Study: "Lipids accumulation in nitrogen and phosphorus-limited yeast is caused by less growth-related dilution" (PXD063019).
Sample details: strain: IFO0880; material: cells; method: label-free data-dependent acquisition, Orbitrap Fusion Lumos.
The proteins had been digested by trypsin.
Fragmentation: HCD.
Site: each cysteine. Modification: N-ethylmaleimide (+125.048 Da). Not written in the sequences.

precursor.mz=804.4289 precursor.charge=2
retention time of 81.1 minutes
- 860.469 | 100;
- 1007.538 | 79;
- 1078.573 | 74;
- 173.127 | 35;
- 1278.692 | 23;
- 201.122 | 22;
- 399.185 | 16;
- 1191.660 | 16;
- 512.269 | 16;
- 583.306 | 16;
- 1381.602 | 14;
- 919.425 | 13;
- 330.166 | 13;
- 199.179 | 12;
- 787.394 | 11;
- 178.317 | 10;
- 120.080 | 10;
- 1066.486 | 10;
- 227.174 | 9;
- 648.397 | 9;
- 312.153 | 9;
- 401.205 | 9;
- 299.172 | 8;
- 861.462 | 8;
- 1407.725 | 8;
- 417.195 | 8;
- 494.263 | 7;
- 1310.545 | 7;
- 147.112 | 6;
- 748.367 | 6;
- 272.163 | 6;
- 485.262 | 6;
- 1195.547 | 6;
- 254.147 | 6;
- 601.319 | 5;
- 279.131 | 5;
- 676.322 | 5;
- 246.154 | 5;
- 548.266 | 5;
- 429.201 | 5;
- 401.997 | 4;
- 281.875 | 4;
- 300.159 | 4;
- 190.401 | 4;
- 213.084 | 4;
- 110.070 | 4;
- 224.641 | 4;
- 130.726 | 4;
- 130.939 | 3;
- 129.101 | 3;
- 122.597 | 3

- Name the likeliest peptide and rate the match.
  1) SLESLAFPDSSTILK (prob. 99%)

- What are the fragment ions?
  120.08 = immonium F, 129.10 = y1-H2O, 147.11 = y1, 173.13 = a2, 199.18 = int IL-CO, 201.12 = b2, 227.17 = int IL, 312.15 = b3-H2O, 330.17 = b3, 399.19 = b4-H2O, 401.21 = int ESLA, 417.20 = b4, 512.27 = b5-H2O, 583.31 = b6-H2O, 601.32 = b6, 648.40 = y6, 860.47 = y8, 1007.54 = y9, 1078.57 = y10, 1191.66 = y11, 1278.69 = y12, 1407.73 = y13

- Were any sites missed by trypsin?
  None present.